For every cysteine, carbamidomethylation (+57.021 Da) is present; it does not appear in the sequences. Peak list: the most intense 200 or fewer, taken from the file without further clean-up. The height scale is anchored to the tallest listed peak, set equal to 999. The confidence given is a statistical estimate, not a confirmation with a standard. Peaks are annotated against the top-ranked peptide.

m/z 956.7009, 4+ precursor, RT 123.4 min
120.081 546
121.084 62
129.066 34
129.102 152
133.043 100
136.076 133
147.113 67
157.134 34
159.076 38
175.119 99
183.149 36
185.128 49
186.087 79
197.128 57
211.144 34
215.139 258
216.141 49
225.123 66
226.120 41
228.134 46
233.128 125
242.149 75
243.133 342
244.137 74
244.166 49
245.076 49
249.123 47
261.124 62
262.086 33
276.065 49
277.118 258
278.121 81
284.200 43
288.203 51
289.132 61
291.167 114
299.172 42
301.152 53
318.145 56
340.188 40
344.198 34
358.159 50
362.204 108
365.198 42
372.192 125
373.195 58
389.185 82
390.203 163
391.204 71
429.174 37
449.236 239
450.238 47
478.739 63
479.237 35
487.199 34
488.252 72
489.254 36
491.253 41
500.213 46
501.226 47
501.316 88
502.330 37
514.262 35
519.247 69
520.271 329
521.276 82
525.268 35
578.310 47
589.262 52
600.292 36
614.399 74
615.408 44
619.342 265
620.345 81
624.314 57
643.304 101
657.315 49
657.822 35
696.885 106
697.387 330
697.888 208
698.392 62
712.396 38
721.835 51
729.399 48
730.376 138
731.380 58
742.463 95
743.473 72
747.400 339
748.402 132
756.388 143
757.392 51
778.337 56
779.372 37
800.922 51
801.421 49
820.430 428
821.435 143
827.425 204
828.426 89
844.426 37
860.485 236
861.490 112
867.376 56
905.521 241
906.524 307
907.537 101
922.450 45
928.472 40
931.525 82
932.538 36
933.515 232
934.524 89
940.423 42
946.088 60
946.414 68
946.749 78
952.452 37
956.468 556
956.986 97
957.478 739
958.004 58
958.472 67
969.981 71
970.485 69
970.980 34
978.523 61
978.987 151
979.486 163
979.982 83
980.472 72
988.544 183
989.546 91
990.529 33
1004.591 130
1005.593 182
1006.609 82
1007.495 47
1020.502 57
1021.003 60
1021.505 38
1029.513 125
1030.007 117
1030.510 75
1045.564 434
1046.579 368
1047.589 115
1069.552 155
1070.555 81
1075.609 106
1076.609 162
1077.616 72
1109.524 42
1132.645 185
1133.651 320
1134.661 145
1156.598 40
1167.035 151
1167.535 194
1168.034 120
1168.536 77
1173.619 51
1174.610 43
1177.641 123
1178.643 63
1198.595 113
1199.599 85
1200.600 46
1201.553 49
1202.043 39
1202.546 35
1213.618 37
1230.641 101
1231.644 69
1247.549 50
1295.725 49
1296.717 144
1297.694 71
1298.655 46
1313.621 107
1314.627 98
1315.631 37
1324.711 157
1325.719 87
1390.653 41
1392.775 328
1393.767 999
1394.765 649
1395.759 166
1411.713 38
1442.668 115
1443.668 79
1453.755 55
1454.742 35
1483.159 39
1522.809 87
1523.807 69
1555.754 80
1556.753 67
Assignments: y1 +K (147.113), y3 +GS (291.167), y4 +A (362.204), y5 +S (449.236), y5(2+) (225.123), y6 +A (520.271), y7 +V (619.342), y8 +Q (747.400), y9 +I (860.485), y10 +A (931.525), y11 +G (988.544), y12 +G (1045.564), y13 +Q (1173.619), y14 +G (1230.641), b4 (514.262), b5 +E (643.304), b6 +L (756.388), b7 +A (827.425), b8(2+) +E (478.739), b9 +L (1069.552), b10 +E (1198.595), b11 +D (1313.621), b11(2+) (657.315), b12 +E (1442.668), b12(2+) (721.835), b13 +L (1555.754), b15(2+) +CK (922.450), b16(2+) +L (978.987), b17(2+) +T (1029.513), b18(2+) +C (1109.524), b19(2+) +D (1167.035), b24(3+) (946.088), y1-H2O (129.102), y4-H2O (344.198), y8-NH3 (730.376), y8-H2O(2+) (365.198), y13-NH3 (1156.598), y13-H2O(2+) (578.310), y14-NH3 (1213.618), b4-NH3(2+) (249.123), b16-H2O(2+) (969.981), b17-H2O(2+) (1020.502), p-NH3(4+) (952.452), GGA internal (186.087), GAI internal (242.149), QVA internal (299.172), LED internal (358.159), imm C(cam) (133.043), y5 iso1 (450.238), b8(2+) iso1 (479.237), y6 iso1 (521.276), y7 iso1 (620.345), b11(2+) iso1 (657.822), y8-NH3 iso1 (731.380), y8 iso1 (748.402), b6 iso1 (757.392), b7 iso1 (828.426), y9 iso1 (861.490), b16-H2O(2+) iso1 (970.485), b16-H2O(2+) iso2 (970.980), b16(2+) iso1 (979.486), b16(2+) iso2 (979.982), y11 iso1 (989.546), b17-H2O(2+) iso1 (1021.003), b17-H2O(2+) iso2 (1021.505), b17(2+) iso1 (1030.007), b17(2+) iso2 (1030.510), b9 iso1 (1070.555), b19(2+) iso1 (1167.535), b19(2+) iso2 (1168.034), b19(2+) iso3 (1168.536), b10 iso1 (1199.599), b10 iso2 (1200.600), y14 iso1 (1231.644), b11 iso1 (1314.627), b11 iso2 (1315.631), b12 iso1 (1443.668), b13 iso1 (1556.753)
Leading candidate: LRDEELAELEDELCKLTCDCTGQGGAIQVASAGSK
Match probability: 99%
PTMs: only the fixed ones
Precursor error: +0.9 ppm
Bond coverage: 28 of 34
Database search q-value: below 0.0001
From protein: Tumor necrosis factor receptor type 1-associated DEATH domain protein (Tradd, Q3U0V2)
Protein positions: 147-181
Taxon: Mus musculus
Further peaks fit a co-eluting peptide: ELFEPYGAVYQINVLR (2+, m/z 956.00): y1 (175.119), b2 (243.133), y2 (288.203), b3 (390.203), y4 (501.316), b4 (519.247), y5 (614.399), y6 (742.463), y7 (905.521), y8 (1004.591), y10 (1132.645)

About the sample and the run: Species of origin: Mus musculus. Digestion enzyme: trypsin. Instrument used: Orbitrap Exploris 480. Fragmentation used: HCD.